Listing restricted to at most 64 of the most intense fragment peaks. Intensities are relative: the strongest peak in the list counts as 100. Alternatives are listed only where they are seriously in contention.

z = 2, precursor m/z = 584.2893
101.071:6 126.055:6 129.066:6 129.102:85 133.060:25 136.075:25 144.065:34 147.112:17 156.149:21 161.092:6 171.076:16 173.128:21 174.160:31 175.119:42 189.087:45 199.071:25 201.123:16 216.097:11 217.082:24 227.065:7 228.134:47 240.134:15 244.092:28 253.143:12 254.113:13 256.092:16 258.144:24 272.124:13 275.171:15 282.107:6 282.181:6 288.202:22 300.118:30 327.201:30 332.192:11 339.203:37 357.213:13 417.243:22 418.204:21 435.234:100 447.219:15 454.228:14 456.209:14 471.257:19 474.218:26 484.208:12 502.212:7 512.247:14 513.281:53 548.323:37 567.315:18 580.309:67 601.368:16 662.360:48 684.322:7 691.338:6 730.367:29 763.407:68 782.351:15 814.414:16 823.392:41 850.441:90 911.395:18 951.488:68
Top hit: DTTSTNLPYR, strong
Mods: none | Intensity explained: 37%
Peak labels: 136.075 = immonium Y, 175.119 = y1, 189.087 = a2, 199.071 = b2-H2O, 217.082 = b2, 300.118 = b3-H2O, 418.204 = y3-NH3, 435.234 = y3, 548.323 = y4, 662.360 = y5, 763.407 = y6, 850.441 = y7, 951.488 = y8

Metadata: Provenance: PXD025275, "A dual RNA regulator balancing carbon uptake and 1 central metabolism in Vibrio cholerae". organism=Vibrio cholerae O1 biovar El Tor str. N16961. Cleaved with trypsin. Instrument = Q Exactive Plus; fragmentation = HCD.